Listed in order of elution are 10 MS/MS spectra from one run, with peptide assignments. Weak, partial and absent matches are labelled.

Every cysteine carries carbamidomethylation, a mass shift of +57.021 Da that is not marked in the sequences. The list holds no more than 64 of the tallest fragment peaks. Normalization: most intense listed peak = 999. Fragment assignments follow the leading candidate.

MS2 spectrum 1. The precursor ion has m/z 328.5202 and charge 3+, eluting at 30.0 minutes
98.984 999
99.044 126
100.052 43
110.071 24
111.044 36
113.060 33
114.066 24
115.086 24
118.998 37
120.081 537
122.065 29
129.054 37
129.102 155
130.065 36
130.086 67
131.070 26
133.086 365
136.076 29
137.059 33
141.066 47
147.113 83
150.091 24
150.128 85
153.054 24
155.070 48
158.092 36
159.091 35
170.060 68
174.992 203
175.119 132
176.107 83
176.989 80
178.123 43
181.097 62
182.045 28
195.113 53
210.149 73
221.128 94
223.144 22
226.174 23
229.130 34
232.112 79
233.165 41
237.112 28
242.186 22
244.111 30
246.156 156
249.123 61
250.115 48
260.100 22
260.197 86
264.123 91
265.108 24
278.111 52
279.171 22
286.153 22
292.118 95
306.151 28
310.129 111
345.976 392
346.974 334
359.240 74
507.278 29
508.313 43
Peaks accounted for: Imm-F 120.081, y2 246.156, y1 175.119, y3 359.240, y1-NH3 158.092, Imm-W 159.091, y2-NH3 229.130, Imm-Y 136.076
Match: KYWFIAR
Estimated probability: 80%
Not ruled out: something else - 20%

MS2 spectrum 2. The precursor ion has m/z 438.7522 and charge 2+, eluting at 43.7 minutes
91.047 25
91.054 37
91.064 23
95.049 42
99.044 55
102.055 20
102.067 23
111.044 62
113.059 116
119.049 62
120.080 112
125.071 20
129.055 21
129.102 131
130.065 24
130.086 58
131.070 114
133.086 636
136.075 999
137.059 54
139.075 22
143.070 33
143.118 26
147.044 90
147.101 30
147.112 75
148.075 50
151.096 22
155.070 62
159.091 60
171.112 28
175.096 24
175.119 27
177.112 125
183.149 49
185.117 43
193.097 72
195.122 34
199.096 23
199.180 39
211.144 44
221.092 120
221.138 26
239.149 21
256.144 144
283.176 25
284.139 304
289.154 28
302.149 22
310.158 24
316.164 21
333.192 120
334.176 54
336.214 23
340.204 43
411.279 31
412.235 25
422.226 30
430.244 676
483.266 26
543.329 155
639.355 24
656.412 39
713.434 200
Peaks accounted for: Imm-Y 136.075, y3 430.244, internal PW 284.139, y6 713.434, y4 543.329, internal PW-CO 256.144, y1-H2O 129.102, y2 333.192, b2 221.092, y1 147.112, a2 193.097, Imm-W 159.091, y1-NH3 130.086, b3 334.176, internal LP-CO 183.149, internal LP 211.144, y5 656.412, internal GI 171.112, internal GI-CO 143.118, y3-H2O 412.235, b3-H2O 316.164
Match: YGILPWK
Estimated probability: 99%

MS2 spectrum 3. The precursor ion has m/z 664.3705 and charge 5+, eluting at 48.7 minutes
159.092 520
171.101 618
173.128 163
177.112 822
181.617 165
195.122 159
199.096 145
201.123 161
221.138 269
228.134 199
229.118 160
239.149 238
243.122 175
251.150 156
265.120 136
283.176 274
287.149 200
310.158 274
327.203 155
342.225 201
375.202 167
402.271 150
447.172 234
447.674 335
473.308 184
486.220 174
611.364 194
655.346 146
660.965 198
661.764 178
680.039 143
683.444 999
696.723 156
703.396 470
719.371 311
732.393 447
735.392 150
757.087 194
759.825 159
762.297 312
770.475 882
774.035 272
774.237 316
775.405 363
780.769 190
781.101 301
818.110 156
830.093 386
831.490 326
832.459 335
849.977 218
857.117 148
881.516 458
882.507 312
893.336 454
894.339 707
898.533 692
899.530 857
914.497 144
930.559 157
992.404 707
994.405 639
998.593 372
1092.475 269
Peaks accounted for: y7 703.396, b7-H2O 832.459, y8 831.490, y22(3+) isotope 781.101, y16(2+) 849.977, precursor-NH3(5+) 660.965, y21(3+) 757.087, y22(3+) 780.769, y4-NH3(2+) 201.123, y9 930.559, b2 251.150, b19(3+) 735.392
Match: HLKLETQQATLQVEHAYVNALVKGDLASLK
Estimated probability: 90%

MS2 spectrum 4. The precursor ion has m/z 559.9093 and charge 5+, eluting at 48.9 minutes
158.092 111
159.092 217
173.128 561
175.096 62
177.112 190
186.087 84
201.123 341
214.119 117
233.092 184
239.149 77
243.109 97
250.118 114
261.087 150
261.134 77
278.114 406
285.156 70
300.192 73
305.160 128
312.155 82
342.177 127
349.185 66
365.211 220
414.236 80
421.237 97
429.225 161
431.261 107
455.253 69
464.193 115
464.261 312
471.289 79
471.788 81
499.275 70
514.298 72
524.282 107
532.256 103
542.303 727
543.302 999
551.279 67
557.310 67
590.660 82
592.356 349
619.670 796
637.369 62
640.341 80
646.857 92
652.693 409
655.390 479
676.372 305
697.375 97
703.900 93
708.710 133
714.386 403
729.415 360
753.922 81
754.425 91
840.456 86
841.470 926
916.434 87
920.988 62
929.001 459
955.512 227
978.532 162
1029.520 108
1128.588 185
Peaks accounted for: y16(3+) 619.670, a2 173.128, y16(2+) 929.001, y17(3+) 652.693, y19(3+) 714.386, y6 729.415, y5 592.356, b2 201.123, y4 464.261, y18(3+) 676.372, y6(2+) 365.211, y17(2+) 978.532, y2-NH3 305.160, internal VNQ 342.177, internal VN 214.119, y1-NH3 158.092, b5-H2O 524.282, internal NQ 243.109, b8 840.456, internal NA 186.087, y15(3+) 590.660, y8(2+) isotope 471.788, b4 414.236, y8(2+) 471.289, b3 300.192, internal NAV 285.156, b6-H2O 637.369
Match: TVVNQLNAVSTEERAIELVHKAAFR
Estimated probability: 99%

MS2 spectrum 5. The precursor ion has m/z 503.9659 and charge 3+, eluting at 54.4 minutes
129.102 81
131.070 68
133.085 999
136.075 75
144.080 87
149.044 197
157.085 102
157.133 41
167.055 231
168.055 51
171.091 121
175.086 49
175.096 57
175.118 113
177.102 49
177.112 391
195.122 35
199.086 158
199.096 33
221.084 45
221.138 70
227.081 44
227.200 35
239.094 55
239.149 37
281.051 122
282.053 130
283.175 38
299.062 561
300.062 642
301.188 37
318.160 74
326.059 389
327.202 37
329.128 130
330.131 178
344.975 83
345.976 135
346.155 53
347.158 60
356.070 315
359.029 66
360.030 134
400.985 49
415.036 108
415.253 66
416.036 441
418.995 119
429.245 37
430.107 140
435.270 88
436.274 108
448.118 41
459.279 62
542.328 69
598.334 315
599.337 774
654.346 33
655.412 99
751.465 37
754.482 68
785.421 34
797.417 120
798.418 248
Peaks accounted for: y6 655.412, y1-H2O 129.102, y5 542.328, y7 754.482, a2 157.133, y3-H2O 283.175, y4 429.245, y3 301.188
Match: ALACLQVVLLQGPK
Estimated probability: 90%

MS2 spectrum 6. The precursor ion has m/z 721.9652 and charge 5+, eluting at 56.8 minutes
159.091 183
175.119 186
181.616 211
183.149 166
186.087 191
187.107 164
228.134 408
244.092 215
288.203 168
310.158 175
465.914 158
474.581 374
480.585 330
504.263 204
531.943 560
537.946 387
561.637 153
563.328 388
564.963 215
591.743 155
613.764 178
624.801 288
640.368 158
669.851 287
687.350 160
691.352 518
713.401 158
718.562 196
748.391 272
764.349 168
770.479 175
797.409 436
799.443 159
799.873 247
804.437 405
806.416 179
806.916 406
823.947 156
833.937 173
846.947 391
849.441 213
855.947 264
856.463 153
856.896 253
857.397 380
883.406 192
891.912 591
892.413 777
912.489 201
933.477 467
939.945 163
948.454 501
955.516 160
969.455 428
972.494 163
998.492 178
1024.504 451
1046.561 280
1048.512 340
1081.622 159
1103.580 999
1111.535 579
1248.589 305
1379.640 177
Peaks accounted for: y16(2+) isotope 892.413, y16(2+) 891.912, y10 1111.535, y17(2+) 948.454, y9 1024.504, b15-H2O(2+) 797.409, b16-H2O(2+) 846.947, y4 563.328, b15(3+) 537.946, y19(2+) 1048.512, b13(3+) 480.585, y11 1248.589, y11(2+) 624.801, b12(2+) 669.851, b16(2+) 855.947, b14(3+) 504.263, b17(2+) 912.489, precursor-NH3(5+) 718.562, y16-NH3(2+) 883.406, y1 175.119, b15(2+) 806.416, y12 1379.640, y2 288.203, y17-NH3(2+) 939.945
Match: GTKEAVRVSICHTATVIANAFMHSGTTSDQFLR
Estimated probability: 90%

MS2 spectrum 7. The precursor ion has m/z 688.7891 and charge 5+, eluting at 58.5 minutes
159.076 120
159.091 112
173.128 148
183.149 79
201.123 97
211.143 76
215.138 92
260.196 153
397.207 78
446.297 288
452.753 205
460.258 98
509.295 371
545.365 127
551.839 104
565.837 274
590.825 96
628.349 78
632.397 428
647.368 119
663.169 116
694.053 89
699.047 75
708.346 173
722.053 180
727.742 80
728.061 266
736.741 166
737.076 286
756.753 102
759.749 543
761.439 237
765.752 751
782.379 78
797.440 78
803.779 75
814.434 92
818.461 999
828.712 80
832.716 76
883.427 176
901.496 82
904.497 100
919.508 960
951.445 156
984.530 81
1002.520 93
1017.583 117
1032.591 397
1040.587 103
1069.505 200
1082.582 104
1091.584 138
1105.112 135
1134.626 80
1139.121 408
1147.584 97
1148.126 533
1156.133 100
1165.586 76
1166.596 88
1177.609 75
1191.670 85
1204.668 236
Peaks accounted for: y8 818.461, y9 919.508, b20(3+) 765.752, b20(2+) 1148.126, y6 632.397, b20-H2O(2+) 1139.121, y10 1032.591, b9(2+) 509.295, y4 446.297, b19(3+) isotope 737.076, b10(2+) 565.837, y7 761.439, b21(2+) 1204.668, b19(3+) 736.741, y2 260.196, internal SI-CO 173.128, y5 545.365, internal TG 159.076, b11(2+) 647.368, b9 1017.583, b18(2+) 1040.587, y9(2+) 460.258, internal SI 201.123, y4-NH3(2+) 215.138, b18(3+) 694.053, y9-H2O 901.496, a2 183.149, b4 397.207, b2 211.143
Match: IPADIRITHIYSTTLRIDQSILTGESVSVIK
Estimated probability: 99%

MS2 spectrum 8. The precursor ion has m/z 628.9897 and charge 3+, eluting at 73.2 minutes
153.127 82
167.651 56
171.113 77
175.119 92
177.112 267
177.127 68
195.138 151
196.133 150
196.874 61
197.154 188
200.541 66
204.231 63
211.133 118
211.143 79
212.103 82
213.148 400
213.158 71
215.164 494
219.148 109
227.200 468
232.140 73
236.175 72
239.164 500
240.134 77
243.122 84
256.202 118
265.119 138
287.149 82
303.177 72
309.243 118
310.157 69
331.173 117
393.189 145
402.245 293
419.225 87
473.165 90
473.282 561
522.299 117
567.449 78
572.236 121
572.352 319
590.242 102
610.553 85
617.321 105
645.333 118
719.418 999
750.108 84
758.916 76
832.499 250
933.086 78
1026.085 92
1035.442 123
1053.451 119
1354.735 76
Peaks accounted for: y7 719.418, y5 473.282, y6 572.352, y4 402.245, y8 832.499, a2 265.119, b9-H2O 1035.442, b9 1053.451, b5-H2O 590.242, y1 175.119, y2 232.140, y3 303.177
Match: EYESVMSNLIFVAVAGR
Estimated probability: 99%

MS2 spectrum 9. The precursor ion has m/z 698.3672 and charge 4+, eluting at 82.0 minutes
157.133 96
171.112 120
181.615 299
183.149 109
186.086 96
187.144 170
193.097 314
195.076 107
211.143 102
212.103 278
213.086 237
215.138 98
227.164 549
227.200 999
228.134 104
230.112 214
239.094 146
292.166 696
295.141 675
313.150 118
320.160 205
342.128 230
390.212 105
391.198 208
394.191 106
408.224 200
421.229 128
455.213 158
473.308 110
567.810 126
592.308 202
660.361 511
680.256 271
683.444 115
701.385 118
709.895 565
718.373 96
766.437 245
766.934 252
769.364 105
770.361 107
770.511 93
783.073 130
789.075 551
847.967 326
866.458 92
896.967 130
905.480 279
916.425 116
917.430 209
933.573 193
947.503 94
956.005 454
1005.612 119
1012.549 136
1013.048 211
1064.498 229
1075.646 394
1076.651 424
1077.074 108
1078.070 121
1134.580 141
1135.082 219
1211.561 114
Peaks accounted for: b3-H2O 295.141, y12(2+) 709.895, y20(3+) 789.075, y11(2+) 660.361, y16(2+) 956.005, y14(2+) 847.967, y15(2+) 905.480, b2 212.103, y13(2+) isotope 766.934, y13(2+) 766.437, internal PDE 342.128, y19(2+) isotope 1135.082, y17(2+) isotope 1013.048, internal VGAY 391.198, b4-H2O 408.224, internal IPDE 455.213, y19(2+) 1134.580, y17(2+) 1012.549, y15-NH3(2+) 896.967, b3 313.150, y12-NH3(2+) 701.385, y18(2+) 1077.074, b2-NH3 195.076, internal VGA 228.134
Match: NPTIPDELTDYIVGAYVELRREAR
Estimated probability: 99%

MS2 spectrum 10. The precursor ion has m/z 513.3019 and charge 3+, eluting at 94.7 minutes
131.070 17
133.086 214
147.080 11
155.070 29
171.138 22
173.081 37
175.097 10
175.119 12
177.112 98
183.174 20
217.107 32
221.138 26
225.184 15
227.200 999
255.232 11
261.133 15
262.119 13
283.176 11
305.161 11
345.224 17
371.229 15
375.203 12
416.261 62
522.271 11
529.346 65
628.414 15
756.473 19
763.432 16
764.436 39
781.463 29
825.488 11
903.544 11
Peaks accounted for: y5 529.346, y4 416.261, y8 756.473, y3 345.224, y6 628.414, b2 262.119, y1 175.119, y9 903.544, b4 522.271
Match: FNFILFGAVIAAVR
Estimated probability: 90%

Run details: The specimen is from Drosophila melanogaster. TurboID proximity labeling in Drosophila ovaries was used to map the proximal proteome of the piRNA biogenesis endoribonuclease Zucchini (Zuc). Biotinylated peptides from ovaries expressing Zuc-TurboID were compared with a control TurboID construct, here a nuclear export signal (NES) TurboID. Ovaries lysed in SDS, acetone precipitated, urea denatured, reduced, alkylated, trypsin digested; biotinylated peptides enriched on streptavidin beads and eluted with acetonitrile/TFA; label-free LC-MS/MS on Orbitrap Eclipse. Experimental condition: material: ovary; extract: streptavidin-enriched biotinylated peptides. Cleaved with trypsin. Instrument = Orbitrap Eclipse; fragmentation = HCD.